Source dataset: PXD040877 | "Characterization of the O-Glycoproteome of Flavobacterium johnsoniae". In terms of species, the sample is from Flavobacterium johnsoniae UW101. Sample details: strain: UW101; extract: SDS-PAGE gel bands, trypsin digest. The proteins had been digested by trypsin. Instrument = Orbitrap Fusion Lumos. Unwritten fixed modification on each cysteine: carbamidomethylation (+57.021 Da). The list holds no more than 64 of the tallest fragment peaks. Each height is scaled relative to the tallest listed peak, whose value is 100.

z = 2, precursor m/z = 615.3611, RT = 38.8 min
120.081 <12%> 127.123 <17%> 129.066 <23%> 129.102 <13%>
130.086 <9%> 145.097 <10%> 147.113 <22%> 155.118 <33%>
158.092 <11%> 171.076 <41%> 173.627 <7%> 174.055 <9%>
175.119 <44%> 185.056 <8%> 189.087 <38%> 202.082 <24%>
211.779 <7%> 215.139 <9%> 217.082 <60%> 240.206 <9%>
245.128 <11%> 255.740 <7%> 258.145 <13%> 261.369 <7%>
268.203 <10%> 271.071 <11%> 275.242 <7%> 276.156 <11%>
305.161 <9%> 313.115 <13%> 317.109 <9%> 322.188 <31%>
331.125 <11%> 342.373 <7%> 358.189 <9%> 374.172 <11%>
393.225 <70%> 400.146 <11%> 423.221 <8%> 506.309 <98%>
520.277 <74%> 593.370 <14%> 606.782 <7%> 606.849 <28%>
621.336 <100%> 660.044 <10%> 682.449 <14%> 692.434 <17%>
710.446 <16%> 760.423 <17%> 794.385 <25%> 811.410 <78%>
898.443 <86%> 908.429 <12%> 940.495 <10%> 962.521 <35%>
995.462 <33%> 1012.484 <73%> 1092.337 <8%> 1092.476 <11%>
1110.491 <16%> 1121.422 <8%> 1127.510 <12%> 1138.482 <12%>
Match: (+26.02)-KIEITVPFEK [likely]
Measured neutral mass: 1228.708 Da
Peak labels:
120.081 <12%> [imm(F)] 127.123 <17%> [a1] 129.066 <23%> [none] 129.102 <13%> [y1-H2O]
130.086 <9%> [y1-NH3] 145.097 <10%> [none] 147.113 <22%> [y1] 155.118 <33%> [b1]
158.092 <11%> [none] 171.076 <41%> [none] 173.627 <7%> [none] 174.055 <9%> [none]
175.119 <44%> [none] 185.056 <8%> [none] 189.087 <38%> [none] 202.082 <24%> [none]
211.779 <7%> [none] 215.139 <9%> [none] 217.082 <60%> [none] 240.206 <9%> [a2]
245.128 <11%> [none] 255.740 <7%> [none] 258.145 <13%> [y2-H2O] 261.369 <7%> [none]
268.203 <10%> [b2] 271.071 <11%> [none] 275.242 <7%> [none] 276.156 <11%> [y2]
305.161 <9%> [none] 313.115 <13%> [none] 317.109 <9%> [none] 322.188 <31%> [none]
331.125 <11%> [none] 342.373 <7%> [none] 358.189 <9%> [none] 374.172 <11%> [PFE internal]
393.225 <70%> [none] 400.146 <11%> [none] 423.221 <8%> [y3] 506.309 <98%> [none]
520.277 <74%> [y4] 593.370 <14%> [b5-H2O] 606.782 <7%> [none] 606.849 <28%> [prec-NH3++]
621.336 <100%> [none] 660.044 <10%> [none] 682.449 <14%> [a6] 692.434 <17%> [b6-H2O]
710.446 <16%> [b6] 760.423 <17%> [none] 794.385 <25%> [none] 811.410 <78%> [none]
898.443 <86%> [none] 908.429 <12%> [none] 940.495 <10%> [none] 962.521 <35%> [y8]
995.462 <33%> [none] 1012.484 <73%> [none] 1092.337 <8%> [none] 1092.476 <11%> [none]
1110.491 <16%> [none] 1121.422 <8%> [none] 1127.510 <12%> [none] 1138.482 <12%> [none]